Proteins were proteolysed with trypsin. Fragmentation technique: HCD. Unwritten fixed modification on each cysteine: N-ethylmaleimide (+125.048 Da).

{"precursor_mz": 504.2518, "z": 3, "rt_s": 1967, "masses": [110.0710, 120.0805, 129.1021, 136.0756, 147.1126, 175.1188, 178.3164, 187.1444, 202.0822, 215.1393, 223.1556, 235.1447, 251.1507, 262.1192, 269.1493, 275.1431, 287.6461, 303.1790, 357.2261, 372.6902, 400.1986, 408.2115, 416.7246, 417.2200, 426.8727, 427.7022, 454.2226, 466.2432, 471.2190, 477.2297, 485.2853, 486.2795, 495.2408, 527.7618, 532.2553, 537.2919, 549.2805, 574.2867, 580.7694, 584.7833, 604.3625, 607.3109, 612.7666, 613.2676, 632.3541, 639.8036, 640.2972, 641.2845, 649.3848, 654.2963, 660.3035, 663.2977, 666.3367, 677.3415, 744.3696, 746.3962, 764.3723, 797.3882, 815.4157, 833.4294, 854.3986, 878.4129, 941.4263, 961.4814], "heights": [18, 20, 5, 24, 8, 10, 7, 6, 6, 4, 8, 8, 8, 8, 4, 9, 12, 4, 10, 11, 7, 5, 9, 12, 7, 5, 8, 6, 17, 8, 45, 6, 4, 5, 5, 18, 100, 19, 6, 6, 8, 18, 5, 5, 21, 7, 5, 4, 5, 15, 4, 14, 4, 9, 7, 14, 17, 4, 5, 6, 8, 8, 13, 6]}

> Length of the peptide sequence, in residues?
The peptide has 13 residues.

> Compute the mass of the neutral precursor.
1509.734 Da, from (m/z − 1.00728) × 3.

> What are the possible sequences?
{"LTQNLSGMEPHQR": "99%"}

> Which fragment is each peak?
110.0710 → immonium H
175.1188 → y1
187.1444 → a2
215.1393 → b2
269.1493 → y4^2+
303.1790 → y2
427.7022 → y7^2+
471.2190 → y8^2+
527.7618 → y9^2+
537.2919 → y4
584.7833 → y10^2+
639.8036 → y11-H2O^2+
640.2972 → y11-NH3^2+
660.3035 → b12-NH3^2+
666.3367 → y5
854.3986 → y7
941.4263 → y8
Probable co-eluting peptide: RSLQFNSQPNYR, charge 3, m/z 503.92; its peaks: b3 357.2261, b4 485.2853, y4 549.2805, b5 632.3541, y5 677.3415, b6 746.3962, y6 764.3723, b7 833.4294, y7 878.4129